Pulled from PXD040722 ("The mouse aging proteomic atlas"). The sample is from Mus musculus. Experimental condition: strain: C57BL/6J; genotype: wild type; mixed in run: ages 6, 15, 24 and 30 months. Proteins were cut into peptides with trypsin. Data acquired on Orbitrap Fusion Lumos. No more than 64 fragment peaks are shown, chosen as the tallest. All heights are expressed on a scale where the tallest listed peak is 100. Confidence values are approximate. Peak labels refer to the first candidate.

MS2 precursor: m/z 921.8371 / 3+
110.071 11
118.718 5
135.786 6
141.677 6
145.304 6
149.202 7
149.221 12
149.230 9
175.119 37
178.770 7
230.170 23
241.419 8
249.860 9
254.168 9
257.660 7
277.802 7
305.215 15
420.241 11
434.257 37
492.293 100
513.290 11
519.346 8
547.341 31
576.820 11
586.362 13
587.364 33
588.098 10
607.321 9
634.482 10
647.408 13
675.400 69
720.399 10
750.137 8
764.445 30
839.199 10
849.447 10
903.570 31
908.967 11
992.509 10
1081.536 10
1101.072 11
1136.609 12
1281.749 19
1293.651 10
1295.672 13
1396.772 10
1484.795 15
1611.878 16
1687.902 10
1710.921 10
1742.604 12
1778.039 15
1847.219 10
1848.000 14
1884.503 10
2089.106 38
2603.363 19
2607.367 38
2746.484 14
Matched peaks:
  175.119 y1
  492.293 y4
  607.321 y5
  720.399 y6
  849.447 y7
  1281.749 y8
  1396.772 y9
  1611.878 y11
  1710.921 y12
  1848.000 y13
  2089.106 y16
  434.257 b1
  547.341 b2
  675.400 b3
  576.820 b8^2
  1136.609 b15^2
  519.346 a2
  647.408 a3
  110.071 imm(H)
  305.215 intact tag
Candidate sequences: {"[+304.2071]-ELQPGSHVQSDK[+304.2071]EIDAFVR": 0.99}
PTMs: a TMTpro tag on the N-terminus and a TMTpro tag on K12
Precursor mass error: +1.7 ppm
Share of listed intensity explained: 49%
Cleavages seen: 13 of 18
Protein match: Choline dehydrogenase, mitochondrial (Chdh, Q8BJ64)
Residues: 487-505
Residues whose order the peaks leave open: P4-S6, Q9-S10, A16-V18